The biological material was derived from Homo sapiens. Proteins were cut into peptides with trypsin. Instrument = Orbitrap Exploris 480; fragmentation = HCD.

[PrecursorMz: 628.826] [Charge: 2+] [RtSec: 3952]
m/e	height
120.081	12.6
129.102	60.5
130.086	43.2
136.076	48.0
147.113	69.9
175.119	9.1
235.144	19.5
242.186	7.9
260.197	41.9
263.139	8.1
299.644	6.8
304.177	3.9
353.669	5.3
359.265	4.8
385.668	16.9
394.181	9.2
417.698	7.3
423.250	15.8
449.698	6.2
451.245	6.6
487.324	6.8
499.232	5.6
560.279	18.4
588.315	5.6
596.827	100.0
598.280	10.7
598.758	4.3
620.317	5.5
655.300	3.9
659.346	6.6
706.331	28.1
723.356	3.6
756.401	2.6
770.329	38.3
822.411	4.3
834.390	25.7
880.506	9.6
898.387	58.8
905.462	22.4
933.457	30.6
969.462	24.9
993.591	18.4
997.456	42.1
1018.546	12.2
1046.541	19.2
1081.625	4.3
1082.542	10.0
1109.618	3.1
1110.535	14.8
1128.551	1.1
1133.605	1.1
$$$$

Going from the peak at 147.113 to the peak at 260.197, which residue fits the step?
Spacing 113.084 -> leucine or isoleucine (L/I), residue mass 113.084.

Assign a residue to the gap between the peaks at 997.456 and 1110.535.
gap=113.079; residue=leucine or isoleucine (L/I); residue mass=113.084

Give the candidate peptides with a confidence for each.
RFFM(ox)GN(deam)QVLK
P(correct): 99%
Alternatives: none found

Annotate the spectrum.
precursor-CH4SO++ 596.83 | y1+ 147.11 | y1-H2O+ 129.10 | b7+ 898.39 | y1-NH3+ 130.09 | b8+ 997.46 | y2+ 260.20 | b6+ 770.33 | b8-CH4SO+ 933.46 | b6-CH4SO+ 706.33 | b7-CH4SO+ 834.39 | a8+ 969.46 | b9-CH4SO+ 1046.54 | b6++ 385.67 | a3+ 423.25 | b9+ 1110.54 | imm(F) 120.08 | b4+ 598.28 | a9+ 1082.54 | y2-H2O+ 242.19 | y4+ 487.32 | b3+ 451.25 | b7++ 449.70 | b8++ 499.23 | precursor-NH3++ 620.32 | y3+ 359.27 | b2+ 304.18 | b5+ 655.30

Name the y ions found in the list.
y1, y2, y3 and y4.

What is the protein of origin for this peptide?
X-ray repair cross-complementing protein 5 (XRCC5, P13010), residues 354 to 363.